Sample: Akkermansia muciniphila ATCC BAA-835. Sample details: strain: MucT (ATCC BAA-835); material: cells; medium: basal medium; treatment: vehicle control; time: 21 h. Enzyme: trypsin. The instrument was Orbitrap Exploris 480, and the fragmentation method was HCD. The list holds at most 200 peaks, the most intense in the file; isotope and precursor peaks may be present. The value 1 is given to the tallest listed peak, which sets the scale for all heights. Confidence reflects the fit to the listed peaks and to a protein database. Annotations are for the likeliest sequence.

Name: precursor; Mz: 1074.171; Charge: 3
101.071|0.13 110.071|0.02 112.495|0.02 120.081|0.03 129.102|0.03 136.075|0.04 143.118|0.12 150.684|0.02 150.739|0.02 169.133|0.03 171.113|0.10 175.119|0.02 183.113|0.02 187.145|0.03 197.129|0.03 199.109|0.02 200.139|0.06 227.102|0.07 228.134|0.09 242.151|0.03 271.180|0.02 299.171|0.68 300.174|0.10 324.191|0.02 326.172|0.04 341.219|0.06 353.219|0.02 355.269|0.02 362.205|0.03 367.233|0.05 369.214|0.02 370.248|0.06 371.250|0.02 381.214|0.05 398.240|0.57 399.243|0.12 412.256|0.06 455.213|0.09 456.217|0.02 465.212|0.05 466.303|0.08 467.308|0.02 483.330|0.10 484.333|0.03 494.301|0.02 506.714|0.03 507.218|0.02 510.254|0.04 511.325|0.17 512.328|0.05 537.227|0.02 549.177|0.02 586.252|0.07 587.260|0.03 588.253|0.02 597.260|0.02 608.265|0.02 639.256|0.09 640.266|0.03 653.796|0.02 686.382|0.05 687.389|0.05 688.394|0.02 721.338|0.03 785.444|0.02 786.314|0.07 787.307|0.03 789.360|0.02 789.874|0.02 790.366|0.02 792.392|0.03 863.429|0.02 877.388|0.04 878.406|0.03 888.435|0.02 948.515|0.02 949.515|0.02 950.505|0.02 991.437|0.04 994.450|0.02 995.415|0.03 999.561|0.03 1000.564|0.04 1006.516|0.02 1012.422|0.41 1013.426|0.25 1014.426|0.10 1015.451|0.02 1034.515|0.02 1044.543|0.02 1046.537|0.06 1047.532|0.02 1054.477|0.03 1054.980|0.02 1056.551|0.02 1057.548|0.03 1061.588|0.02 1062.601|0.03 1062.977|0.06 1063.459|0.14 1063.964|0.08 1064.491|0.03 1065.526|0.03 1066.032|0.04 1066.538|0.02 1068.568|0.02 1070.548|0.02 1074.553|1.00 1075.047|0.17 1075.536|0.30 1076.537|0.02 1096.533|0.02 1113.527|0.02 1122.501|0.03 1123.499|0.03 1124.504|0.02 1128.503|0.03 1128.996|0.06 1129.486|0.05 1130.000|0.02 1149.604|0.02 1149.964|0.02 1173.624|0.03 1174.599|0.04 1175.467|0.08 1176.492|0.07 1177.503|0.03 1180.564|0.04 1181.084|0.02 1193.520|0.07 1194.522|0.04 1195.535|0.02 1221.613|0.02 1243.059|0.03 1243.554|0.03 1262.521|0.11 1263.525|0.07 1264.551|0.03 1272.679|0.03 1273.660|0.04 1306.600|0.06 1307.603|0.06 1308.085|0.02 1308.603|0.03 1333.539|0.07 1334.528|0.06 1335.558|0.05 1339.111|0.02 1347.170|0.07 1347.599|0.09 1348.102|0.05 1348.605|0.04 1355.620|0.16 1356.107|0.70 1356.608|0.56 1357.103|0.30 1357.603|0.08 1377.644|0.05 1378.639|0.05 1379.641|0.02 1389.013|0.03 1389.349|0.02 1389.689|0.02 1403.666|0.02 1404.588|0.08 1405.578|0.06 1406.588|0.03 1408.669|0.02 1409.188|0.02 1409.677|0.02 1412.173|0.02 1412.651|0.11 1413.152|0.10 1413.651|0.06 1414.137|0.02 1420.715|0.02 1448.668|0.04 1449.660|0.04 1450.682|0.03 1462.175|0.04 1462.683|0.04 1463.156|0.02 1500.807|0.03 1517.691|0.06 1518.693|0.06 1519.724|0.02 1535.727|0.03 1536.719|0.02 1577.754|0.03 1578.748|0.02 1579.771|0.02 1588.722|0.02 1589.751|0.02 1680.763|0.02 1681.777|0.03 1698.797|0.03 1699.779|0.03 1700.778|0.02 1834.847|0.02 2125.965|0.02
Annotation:
ion	m/z
immonium Q	101.071
immonium H	110.071
immonium F	120.081
y(1)-H2O	129.102
immonium Y	136.075
a(2)	143.118
b(2)	171.113
internal-PE-CO	199.109
internal-QV-CO	200.139
internal-PE	227.102
internal-QV	228.134
internal-IQ	242.151
a(3)	271.180
b(3)	299.171
b(3) M+1	300.174
internal-PEV	326.172
internal-IQV	341.219
y(3)	362.205
a(4)	370.248
a(4) M+1	371.250
b(4)-NH3	381.214
b(4)	398.240
b(4) M+1	399.243
internal-PEVE	455.213
internal-PEVE M+1	456.217
y(4)	465.212
a(5)	483.330
a(5) M+1	484.333
b(5)-NH3	494.301
y(8) 2+	506.714
y(8) 2+ M+1	507.218
b(5)	511.325
b(5) M+1	512.328
internal-PGHNM	537.227
internal-PEVEM	586.252
internal-PEVEM M+1	587.260
y(9) 2+	588.253
internal-PGHNMA	608.265
y(5)	639.256
y(6)	786.314
b(9)-NH3	948.515
b(9)-NH3 M+1	949.515
y(8)-NH3	995.415
y(8)	1012.422
y(8) M+1	1013.426
y(8) M+2	1014.426
y(19) 2+	1062.977
b(21)-NH3 2+	1096.533
y(20) 2+	1128.503
y(20) 2+ M+1	1128.996
y(9)	1175.467
y(10)	1262.521
y(10) M+1	1263.525
y(11)	1333.539
y(12)	1404.588
y(13)	1517.691
y(13) M+1	1518.693
y(14)	1588.722
Interpretation: GIQVLPEVEMPGHNMALAASYPEFC(pam)CNTK
Est. probability: 90%
Close rivals: none in contention
Elemental formula: C140H218N36O43S4
Calculated monoisotopic mass: 3219.4861 Da
Share of listed intensity explained: 39%
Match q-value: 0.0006
Taxon: Akkermansia muciniphila
Order taken from the database: G1-I2, P6-E9, P11-M15, P22-E23, N27-K29